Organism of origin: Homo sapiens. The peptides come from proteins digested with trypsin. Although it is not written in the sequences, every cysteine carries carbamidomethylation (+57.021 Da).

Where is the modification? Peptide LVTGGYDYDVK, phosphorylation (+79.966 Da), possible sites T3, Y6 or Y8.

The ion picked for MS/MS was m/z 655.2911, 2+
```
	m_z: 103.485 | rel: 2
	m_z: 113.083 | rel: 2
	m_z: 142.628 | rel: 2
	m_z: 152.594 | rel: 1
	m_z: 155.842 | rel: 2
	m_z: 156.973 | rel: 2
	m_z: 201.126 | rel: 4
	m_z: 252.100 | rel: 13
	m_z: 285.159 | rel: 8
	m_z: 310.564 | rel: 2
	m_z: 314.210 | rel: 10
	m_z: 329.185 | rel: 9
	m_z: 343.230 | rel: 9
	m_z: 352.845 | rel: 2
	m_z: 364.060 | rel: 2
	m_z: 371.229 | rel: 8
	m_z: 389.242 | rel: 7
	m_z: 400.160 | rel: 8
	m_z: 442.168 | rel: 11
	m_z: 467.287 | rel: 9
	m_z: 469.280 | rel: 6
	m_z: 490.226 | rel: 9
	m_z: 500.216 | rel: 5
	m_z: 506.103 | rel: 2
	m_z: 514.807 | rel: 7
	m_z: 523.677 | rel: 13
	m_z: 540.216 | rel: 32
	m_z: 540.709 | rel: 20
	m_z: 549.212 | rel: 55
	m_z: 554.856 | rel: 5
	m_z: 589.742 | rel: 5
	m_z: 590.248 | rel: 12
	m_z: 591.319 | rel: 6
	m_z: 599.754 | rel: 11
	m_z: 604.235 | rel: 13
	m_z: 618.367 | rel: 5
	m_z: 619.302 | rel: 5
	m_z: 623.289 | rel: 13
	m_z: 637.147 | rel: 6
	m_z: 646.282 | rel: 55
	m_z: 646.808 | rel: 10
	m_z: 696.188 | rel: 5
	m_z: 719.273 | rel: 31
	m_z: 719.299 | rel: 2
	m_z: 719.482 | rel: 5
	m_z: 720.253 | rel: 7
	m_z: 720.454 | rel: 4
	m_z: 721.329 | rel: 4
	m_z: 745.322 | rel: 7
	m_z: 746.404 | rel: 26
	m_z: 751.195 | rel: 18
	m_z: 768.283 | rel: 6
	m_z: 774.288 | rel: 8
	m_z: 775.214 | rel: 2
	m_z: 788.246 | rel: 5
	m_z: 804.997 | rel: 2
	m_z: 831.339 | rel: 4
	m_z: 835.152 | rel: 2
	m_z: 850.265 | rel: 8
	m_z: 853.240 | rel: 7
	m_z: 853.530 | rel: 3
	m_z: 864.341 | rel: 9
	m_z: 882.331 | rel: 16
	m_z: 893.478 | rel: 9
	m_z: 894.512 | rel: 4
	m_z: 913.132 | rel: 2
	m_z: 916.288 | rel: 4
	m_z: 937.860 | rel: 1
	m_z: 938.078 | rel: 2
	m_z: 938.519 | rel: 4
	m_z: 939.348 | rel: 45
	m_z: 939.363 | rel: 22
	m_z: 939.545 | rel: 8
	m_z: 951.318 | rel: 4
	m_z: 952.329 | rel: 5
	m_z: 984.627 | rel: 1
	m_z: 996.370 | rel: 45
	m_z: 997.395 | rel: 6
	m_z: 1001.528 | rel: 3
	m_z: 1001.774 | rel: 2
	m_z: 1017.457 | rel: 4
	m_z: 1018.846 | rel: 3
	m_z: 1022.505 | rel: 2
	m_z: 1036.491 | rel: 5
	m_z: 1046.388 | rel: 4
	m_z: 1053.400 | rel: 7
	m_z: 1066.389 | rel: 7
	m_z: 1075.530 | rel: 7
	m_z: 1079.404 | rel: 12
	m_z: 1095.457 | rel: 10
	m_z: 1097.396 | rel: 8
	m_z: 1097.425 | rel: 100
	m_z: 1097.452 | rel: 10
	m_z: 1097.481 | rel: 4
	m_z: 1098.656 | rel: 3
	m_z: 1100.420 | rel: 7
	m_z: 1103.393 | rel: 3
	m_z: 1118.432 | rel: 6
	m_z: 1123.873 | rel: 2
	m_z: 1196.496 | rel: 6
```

Ion(s) b6 at 591.319, y4 at 604.235 and y5 at 719.273: match for Y8, no match for Y6. The fragment evidence, y5 at 719.273, y7 at 939.348 and y8 at 996.370, agrees with Y8 but not with T3. Y8 bears the modification, and the peptide is LVTGGYDY(+79.97)DVK.

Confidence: secure
Labelled peaks: 201.126 int(VT) | 314.210 b3 | 371.229 b4 | 540.216 y9-18^2+ | 540.709 y9-17^2+ | 549.212 y9^2+ | 589.742 y10-18^2+ | 591.319 b6 | 604.235 y4 | 646.282 p-18^2+ | 719.273 y5 | 882.331 y6 | 939.348 y7 | 996.370 y8 | 1046.388 b9-18 | 1079.404 y9-18 | 1097.425 y9 | 1196.496 y10